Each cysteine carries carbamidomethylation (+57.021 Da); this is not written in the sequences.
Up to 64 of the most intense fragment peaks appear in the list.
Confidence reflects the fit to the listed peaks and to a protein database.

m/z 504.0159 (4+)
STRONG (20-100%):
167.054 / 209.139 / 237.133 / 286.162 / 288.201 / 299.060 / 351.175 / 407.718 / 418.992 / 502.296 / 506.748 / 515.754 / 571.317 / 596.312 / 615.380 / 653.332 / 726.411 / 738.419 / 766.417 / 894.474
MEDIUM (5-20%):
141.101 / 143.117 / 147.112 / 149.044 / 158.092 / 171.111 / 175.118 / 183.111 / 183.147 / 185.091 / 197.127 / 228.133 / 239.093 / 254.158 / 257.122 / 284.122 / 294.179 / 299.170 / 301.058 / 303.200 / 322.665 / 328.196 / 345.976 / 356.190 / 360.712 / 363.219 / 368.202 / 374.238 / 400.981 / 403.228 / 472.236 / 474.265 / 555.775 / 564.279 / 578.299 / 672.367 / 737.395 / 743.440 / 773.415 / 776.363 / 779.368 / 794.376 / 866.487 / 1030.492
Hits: {"HVVGNHGLESPLTTPADLR": "secure"}
PTMs: none | Calculated mass: 2012.0439 Da | Precursor mass error: -4.7 ppm | Intensity explained: 45% | Bonds covered: 14 of 18 | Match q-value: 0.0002
Assigned peaks: 175.118 y1 +R, 288.201 y2 +L, 403.228 y3 +D, 474.265 y4 +A, 571.317 y5 +P, 286.162 y5^2, 672.367 y6 +T, 773.415 y7 +T, 237.133 b2 +HV, 322.665 b6^2, 351.175 b7^2 +G, 407.718 b8^2 +L, 472.236 b9^2 +E, 1030.492 b10 +S, 515.754 b10^2, 564.279 b11^2 +P, 158.092 y1-NH3, 506.748 b10-H2O^2, 209.139 a2, 143.117 int(GL-CO), 171.111 int(GL), 185.091 int(SP), 284.122 int(PAD)

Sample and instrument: Biological source: Nitrospira moscoviensis. Recorded for this sample: run type: fraction series; strain: M-1; genome: NZ_CP011801.1; material: cells; medium: NOB mineral salts medium with nitrite; setting: membrane bioreactor, steady state; extract: soluble protein fraction, high pH reversed-phase fractionated; fraction: high pH fraction 5. Digest: trypsin. The measurements were made on Q Exactive.